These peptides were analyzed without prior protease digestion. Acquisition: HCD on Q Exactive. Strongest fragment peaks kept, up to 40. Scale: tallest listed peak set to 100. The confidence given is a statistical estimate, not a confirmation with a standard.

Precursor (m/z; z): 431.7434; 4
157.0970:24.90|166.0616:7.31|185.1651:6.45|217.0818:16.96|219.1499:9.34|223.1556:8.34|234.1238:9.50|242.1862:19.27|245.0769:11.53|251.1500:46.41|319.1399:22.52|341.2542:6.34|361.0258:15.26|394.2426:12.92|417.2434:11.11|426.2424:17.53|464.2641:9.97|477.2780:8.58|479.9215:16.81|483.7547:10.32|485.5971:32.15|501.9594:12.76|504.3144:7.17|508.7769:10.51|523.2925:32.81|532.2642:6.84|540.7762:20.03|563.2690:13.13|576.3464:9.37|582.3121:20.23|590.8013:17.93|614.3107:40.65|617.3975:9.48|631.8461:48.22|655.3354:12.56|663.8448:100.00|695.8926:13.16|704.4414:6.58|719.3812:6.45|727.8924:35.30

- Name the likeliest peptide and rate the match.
  1. GVIKVFNDM(+15.99)KVRKSS (0.99)

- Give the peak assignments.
  m/z 157.0970: b2
m/z 242.1862: a3
m/z 341.2542: internal VIK
m/z 394.2426: y7-CH4SO++
m/z 426.2424: y7++
m/z 477.2780: y4
m/z 483.7547: y8++
m/z 485.5971: y12+++
m/z 508.7769: y9-CH4SO++
m/z 523.2925: y13+++
m/z 532.2642: y9-NH3++
m/z 540.7762: y9++
m/z 576.3464: y5
m/z 582.3121: y10-CH4SO++
m/z 614.3107: y10++
m/z 631.8461: y11-CH4SO++
m/z 655.3354: y11-NH3++
m/z 663.8448: y11++
m/z 695.8926: y12-CH4SO++
m/z 704.4414: y6
m/z 719.3812: y12-NH3++
m/z 727.8924: y12++